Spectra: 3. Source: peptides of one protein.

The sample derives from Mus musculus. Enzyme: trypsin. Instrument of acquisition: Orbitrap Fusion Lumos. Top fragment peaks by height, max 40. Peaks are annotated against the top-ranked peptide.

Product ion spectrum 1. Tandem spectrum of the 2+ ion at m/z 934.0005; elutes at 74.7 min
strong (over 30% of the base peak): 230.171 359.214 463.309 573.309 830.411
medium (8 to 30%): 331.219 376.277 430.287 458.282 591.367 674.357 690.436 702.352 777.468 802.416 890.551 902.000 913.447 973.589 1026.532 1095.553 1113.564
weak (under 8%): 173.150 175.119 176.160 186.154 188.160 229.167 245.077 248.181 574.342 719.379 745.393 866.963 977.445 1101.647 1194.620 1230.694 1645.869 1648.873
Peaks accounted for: 376.277 = y1, 463.309 = y2, 591.367 = y3, 690.436 = y4, 777.468 = y5, 890.551 = y6, 359.214 = b1, 458.282 = b2, 573.309 = b3, 702.352 = b4, 830.411 = b5, 977.445 = b6, 574.342 = y3-NH3, 973.589 = y7-CH4SO, 1101.647 = y8-CH4SO, 1230.694 = y9-CH4SO, 913.447 = b6-CH4SO, 1026.532 = b7-CH4SO, 1113.564 = b8-CH4SO, 331.219 = a1, 430.287 = a2, 674.357 = a4, 802.416 = a5, 902.000 = precursor-CH4SO(2+), 245.077 = DE internal, 230.171 = tag ion
Possible identities:
  [+229.1629]-EVDEQM[+15.9949]LSVQSK[+229.1629]: confident

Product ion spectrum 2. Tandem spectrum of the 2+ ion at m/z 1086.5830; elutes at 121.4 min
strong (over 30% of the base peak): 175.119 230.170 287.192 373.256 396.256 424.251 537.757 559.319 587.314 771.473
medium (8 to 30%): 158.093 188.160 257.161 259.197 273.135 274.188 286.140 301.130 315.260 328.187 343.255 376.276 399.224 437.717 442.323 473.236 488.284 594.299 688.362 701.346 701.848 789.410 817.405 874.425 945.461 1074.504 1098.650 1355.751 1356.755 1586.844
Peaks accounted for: 175.119 = y1, 274.188 = y2, 373.256 = y3, 488.284 = y4, 771.473 = y7, 1098.650 = y10, 1355.751 = y13, 287.192 = b1, 424.251 = b2, 587.314 = b3, 688.362 = b4, 817.405 = b5, 874.425 = b6, 945.461 = b7, 1074.504 = b8, 594.299 = b9(2+), 701.346 = b11(2+), 158.093 = y1-NH3, 257.161 = y2-NH3, 259.197 = a1, 396.256 = a2, 559.319 = a3, 789.410 = a5, 273.135 = HY-CO internal, 286.140 = VDA internal, 301.130 = HY internal, 328.187 = LVD internal, 399.224 = LVDA internal, 230.170 = tag ion, 701.848 = b11(2+) 13C, 1356.755 = y13 13C
Possible identities:
  [+229.1629]-GHYTEGAELVDAVLDVVR: confident

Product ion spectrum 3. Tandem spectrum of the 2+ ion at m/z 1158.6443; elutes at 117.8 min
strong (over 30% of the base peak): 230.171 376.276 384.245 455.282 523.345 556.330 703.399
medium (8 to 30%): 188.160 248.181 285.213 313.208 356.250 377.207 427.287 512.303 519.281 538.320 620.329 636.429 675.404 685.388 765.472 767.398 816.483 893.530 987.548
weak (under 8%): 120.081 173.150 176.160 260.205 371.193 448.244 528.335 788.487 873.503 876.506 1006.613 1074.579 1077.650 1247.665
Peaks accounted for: 376.276 = y1, 523.345 = y2, 636.429 = y3, 765.472 = y4, 893.530 = y5, 1006.613 = y6, 1077.650 = y7, 377.207 = b1, 448.244 = b2, 519.281 = b3, 620.329 = b4, 767.398 = b5, 876.506 = y5-NH3, 384.245 = b2-CH4SO, 455.282 = b3-CH4SO, 556.330 = b4-CH4SO, 703.399 = b5-CH4SO, 816.483 = b6-CH4SO, 873.503 = b7-CH4SO, 987.548 = b8-CH4SO, 1074.579 = b9-CH4SO, 371.193 = IQE internal, 120.081 = Imm-F, 230.171 = tag ion
Possible identities:
  [+229.1629]-M[+15.9949]AATFIGNSTAIQELFK[+229.1629]: probable
  [+229.1629]-MSATFIGNSTAIQELFK[+229.1629]: unlikely

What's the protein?
Tubulin beta-4A chain (Tubb4a, Q9D6F9).

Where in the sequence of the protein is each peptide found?
GHYTEGAELVDAVLDVVR (104-121), EVDEQMLSVQSK (325-336), MAATFIGNSTAIQELFK (363-379).

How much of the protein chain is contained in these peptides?
Residues covered: 47; residues in the protein: 444; coverage: 11%.